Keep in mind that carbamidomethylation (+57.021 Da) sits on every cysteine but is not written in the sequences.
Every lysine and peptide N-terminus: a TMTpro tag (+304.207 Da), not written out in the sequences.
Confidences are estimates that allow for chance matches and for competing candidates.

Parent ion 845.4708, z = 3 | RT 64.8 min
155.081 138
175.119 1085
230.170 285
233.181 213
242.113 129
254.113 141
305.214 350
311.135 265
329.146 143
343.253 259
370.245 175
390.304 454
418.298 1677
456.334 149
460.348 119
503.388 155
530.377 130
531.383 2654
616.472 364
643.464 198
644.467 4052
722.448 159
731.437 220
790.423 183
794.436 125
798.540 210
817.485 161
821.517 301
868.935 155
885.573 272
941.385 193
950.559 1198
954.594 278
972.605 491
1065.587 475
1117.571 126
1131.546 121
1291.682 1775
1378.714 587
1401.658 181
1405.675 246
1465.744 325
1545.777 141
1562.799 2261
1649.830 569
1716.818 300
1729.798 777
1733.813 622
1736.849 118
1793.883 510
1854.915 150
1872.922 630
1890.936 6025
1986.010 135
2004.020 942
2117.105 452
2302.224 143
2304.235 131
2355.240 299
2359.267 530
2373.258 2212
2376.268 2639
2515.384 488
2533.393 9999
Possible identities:
1. LLLPGSSPSSPEDEVKDR (prob. 0.99)
Modifications: only the fixed ones
Error: +0.8 ppm
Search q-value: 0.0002
Protein: FRY microtubule binding protein (Fry, A0A096MKB4)
Species: Rattus norvegicus
Order taken from the database: P11-E12, K16-D17
Ions assigned: 1890.94: y15, 644.47: b3, 531.38: b2, 1562.80: y11, 1291.68: y8, 418.30: b1, 950.56: y5, 175.12: y1, 2004.02: y16, 1872.92: y15-H2O, 1378.71: y9, 1649.83: y12, 1793.88: y14, 972.61: b7, 1065.59: y6, 390.30: a1, 2117.11: y17, 616.47: a3, 305.21: whole tag, 1465.74: y10, 821.52: y4, 954.59: b7-H2O, 885.57: b6, 798.54: b5, 722.45: y3, 503.39: a2, 868.94: y13^2+, 329.15: int. PGSS, 1545.78: y11-NH3, 155.08: int. PG, 1986.01: y16-H2O, 242.11: int. PGS, 1736.85: y13

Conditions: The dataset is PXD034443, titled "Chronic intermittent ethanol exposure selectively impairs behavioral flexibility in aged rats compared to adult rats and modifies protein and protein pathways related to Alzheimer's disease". This one is from Rattus norvegicus. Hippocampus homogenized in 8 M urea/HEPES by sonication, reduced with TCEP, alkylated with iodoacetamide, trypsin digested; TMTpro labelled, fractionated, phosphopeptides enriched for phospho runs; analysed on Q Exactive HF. Sample details: material: hippocampus; time: aged (70 weeks old at start); tmt mix: ethanol gavage and water gavage rats; fraction: 6. Digest: trypsin. The peptides were measured on Q Exactive HF.